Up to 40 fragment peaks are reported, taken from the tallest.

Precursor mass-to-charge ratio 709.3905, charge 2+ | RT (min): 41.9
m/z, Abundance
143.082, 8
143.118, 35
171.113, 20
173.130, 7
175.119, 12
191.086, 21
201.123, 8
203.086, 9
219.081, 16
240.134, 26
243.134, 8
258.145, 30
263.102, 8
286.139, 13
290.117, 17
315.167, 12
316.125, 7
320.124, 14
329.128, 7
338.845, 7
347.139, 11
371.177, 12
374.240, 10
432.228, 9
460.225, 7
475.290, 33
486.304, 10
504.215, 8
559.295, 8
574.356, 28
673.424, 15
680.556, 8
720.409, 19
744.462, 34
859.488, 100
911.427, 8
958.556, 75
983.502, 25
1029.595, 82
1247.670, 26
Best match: GISMAVDAVVTNLK, 99%
Modified residues: none
Elemental formula: C61H108N16O20S
Share of listed intensity explained: 80%
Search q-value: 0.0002
Neutral mass: 1416.766 Da
Stretches of unproven order: G1-I2, N12-K14
Peak assignments:
143.118 → a2
171.113 → b2
173.130 → int(IS-CO)
191.086 → int(SM-CO)
201.123 → int(IS)
203.086 → int(MA)
219.081 → int(SM)
240.134 → b3-H2O
258.145 → b3
286.139 → int(AVD)
290.117 → int(SMA)
315.167 → int(VTN)
371.177 → b4-H2O
374.240 → y3
432.228 → a5
460.225 → b5
475.290 → y4
559.295 → b6
574.356 → y5
673.424 → y6
744.462 → y7
859.488 → y8
958.556 → y9
1029.595 → y10
1247.670 → y12

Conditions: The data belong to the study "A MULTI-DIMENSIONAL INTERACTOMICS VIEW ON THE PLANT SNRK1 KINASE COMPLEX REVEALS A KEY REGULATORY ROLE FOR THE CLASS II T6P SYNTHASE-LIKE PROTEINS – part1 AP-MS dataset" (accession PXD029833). The sample was taken from Arabidopsis thaliana. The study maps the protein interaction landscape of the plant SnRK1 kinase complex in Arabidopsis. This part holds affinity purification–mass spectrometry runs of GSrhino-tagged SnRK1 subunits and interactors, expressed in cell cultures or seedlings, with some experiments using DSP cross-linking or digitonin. Protein digestion was performed with trypsin.